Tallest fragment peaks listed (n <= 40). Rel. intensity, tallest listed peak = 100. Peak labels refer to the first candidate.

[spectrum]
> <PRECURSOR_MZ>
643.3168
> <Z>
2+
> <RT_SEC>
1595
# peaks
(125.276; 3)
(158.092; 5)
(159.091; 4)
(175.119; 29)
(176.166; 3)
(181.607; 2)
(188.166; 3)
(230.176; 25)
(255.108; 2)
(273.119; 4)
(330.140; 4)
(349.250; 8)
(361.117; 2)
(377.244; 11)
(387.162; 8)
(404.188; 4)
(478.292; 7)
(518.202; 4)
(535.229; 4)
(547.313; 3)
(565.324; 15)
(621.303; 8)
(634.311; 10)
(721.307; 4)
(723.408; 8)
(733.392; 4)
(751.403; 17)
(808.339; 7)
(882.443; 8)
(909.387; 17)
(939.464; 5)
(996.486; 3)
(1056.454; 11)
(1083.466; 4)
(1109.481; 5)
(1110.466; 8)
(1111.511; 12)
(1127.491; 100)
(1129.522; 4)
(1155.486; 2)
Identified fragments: y1 at 175.119; y4 at 404.188; y5 at 535.229; y6 at 721.307; y7 at 808.339; y8 at 909.387; b1 at 377.244; b2 at 478.292; b3 at 565.324; b4 at 751.403; b5 at 882.443; b6 at 939.464; b7 at 996.486; b8 at 1111.511; y1-NH3 at 158.092; y2-NH3 at 273.119; y3-NH3 at 330.140; y4-NH3 at 387.162; y5-NH3 at 518.202; b3-H2O at 547.313; b4-H2O at 733.392; a1 at 349.250; a4 at 723.408; precursor-H2O++ at 634.311; int MGGD at 361.117; immonium W at 159.091
Proposed peptides:
  (+229.16)-FTSWMGGDR (confidence 0.99)
PTMs: a TMT 6/10/11-plex tag on the N-terminus
Chemical formula: C54[13C]4H85N14[15N]O16S
Error: +5.2 ppm
Backbone bonds with an ion: 8 of 8
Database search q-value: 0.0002
Order taken from the database: none

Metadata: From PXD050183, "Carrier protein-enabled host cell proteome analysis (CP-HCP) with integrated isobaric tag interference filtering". The sample was taken from Escherichia coli. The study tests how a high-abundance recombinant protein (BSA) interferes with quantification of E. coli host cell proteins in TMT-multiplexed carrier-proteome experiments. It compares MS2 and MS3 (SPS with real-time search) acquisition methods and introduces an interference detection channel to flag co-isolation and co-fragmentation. DH5-alpha E. coli grown in LB, lysed, trypsin-digested, TMT-labelled and multiplexed with varying carrier proteome and BSA; analysed on Orbitrap Fusion by data-dependent MS2 or SPS-MS3 with real-time search. Recorded for this sample: strain: DH5-alpha; material: cell lysate digest; medium: LB broth. Enzyme used for proteolysis: trypsin. Acquired on Orbitrap Fusion with HCD.